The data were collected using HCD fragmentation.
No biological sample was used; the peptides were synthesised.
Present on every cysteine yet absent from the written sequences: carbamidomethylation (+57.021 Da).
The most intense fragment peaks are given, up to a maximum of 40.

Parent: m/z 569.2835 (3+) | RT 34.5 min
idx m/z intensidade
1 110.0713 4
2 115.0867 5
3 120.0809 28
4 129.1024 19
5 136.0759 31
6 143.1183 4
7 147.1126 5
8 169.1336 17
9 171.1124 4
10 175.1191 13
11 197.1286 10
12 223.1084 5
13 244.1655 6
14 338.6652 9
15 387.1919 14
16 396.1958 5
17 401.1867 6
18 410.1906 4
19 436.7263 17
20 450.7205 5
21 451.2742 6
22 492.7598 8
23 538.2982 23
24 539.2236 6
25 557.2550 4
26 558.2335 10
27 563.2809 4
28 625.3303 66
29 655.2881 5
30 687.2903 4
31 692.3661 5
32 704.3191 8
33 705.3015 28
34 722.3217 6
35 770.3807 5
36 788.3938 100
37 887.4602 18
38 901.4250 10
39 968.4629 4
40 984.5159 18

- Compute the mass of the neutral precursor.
  Using (m/z − 1.00728) × 3, the mass is 1704.829 Da.

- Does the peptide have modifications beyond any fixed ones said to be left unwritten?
  No reportable modification.

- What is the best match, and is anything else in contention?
  QCSKAFPVYSSYLR (99%)

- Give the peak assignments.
  175.1191 = y1; 538.2982 = y4; 625.3303 = y5; 788.3938 = y6; 887.4602 = y7; 984.5159 = y8; 492.7598 = y8^2+; 722.3217 = b6; 410.1906 = b7^2+; 770.3807 = y6-H2O; 557.2550 = b5-H2O; 558.2335 = b5-NH3; 704.3191 = b6-H2O; 705.3015 = b6-NH3; 401.1867 = b7-H2O^2+; 901.4250 = b8-NH3; 450.7205 = b8-H2O^2+; 563.2809 = parent-H2O^3+; 169.1336 = internal PV-CO; 197.1286 = internal PV; 120.0809 = F immonium; 136.0759 = Y immonium

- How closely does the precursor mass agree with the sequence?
  Expected m/z 569.2837; deviation -0.4 ppm.

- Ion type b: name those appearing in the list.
  b6 and b7.

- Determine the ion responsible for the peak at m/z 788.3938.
  You are looking at y6 at m/z 788.3938, which corresponds to the last 6 residues (YSSYLR), charge 1+.

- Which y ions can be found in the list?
  y1, y4, y5, y6, y7 and y8.